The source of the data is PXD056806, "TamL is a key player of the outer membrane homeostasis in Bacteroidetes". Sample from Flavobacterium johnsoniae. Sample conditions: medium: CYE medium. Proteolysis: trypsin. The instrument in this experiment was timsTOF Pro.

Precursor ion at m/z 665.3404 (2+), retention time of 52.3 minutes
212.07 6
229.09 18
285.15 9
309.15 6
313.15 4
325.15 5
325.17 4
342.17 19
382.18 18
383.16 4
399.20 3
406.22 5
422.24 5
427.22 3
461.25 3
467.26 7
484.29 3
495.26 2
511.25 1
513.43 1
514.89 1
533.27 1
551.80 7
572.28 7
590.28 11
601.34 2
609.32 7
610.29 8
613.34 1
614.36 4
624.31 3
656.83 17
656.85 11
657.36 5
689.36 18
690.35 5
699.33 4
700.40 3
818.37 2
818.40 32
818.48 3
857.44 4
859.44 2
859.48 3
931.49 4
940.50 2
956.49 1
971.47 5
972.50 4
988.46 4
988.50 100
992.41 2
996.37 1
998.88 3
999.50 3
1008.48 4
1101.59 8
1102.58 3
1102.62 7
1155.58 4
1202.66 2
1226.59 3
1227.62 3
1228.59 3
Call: NNIGLEVETNAR
Confidence: 0.99
Other contenders: none in contention
Chemical formula: C54H92N18O21 | Calculated monoisotopic mass: 1328.6684 Da | Precursor error: -1.6 ppm | Matched intensity: 63% | Bonds covered: 8 of 11 | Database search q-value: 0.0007 | Measured neutral mass: 1328.666 Da | Termini: one end was not made by the enzyme | Residues the ladder does not order: T9-A11
Ions assigned: y4 (461.25); y5 +E (590.28); y6 +V (689.36); y7 +E (818.40); y8 +L (931.49); y9 +G (988.50); y10 +I (1101.59); b2 +NN (229.09); b3 +I (342.17); b4 +G (399.20); b11 (1155.58); y5-H2O (572.28); y9-NH3 (971.47); b3-NH3 (325.15); b4-NH3 (382.18); b5-NH3 (495.26); b6-NH3 (624.31); precursor-NH3++ (656.83); internal NIG (285.15)